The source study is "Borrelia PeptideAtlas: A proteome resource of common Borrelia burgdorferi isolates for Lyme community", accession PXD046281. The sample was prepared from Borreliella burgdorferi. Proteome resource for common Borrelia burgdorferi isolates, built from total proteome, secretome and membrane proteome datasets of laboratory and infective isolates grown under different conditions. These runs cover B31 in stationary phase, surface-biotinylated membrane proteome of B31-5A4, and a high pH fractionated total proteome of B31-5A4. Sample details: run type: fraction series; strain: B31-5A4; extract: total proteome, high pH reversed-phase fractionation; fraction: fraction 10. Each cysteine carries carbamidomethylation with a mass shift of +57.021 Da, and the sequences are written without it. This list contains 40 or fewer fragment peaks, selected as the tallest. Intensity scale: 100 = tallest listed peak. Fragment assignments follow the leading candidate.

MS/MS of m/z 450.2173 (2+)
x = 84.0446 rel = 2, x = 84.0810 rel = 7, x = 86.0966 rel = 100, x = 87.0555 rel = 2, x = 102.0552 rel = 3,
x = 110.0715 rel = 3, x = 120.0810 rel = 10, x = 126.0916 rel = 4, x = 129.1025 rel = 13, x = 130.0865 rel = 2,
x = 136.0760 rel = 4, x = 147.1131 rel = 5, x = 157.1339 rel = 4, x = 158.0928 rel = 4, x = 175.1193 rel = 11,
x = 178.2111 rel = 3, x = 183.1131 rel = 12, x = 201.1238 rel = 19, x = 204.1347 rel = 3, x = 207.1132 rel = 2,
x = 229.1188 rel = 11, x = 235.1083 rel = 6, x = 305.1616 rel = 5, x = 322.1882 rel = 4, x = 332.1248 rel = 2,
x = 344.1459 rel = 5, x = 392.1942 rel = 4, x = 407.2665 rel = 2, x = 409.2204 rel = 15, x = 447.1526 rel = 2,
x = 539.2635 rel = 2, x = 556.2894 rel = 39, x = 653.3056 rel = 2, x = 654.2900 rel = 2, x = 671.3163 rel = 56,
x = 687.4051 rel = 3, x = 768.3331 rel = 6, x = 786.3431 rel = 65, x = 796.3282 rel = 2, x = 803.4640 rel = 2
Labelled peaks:
mz,ion
84.0810,Imm-K-NH3
86.0966,Imm-L/I
129.1025,y1-H2O
130.0865,y1-NH3
147.1131,y1
201.1238,a2
229.1188,b2
653.3056,y5-H2O
654.2900,y5-NH3
671.3163,y5
768.3331,y6-H2O
786.3431,y6
Best match: LN[Deamidated]LMIS[Phospho]K
Posterior probability: 90%
Mass error: -3.8 ppm
Matched intensity: 65%
Backbone bonds with an ion: 3 of 6
Observed mass: 898.420 Da
Order not fixed by the main ion series: L3-S6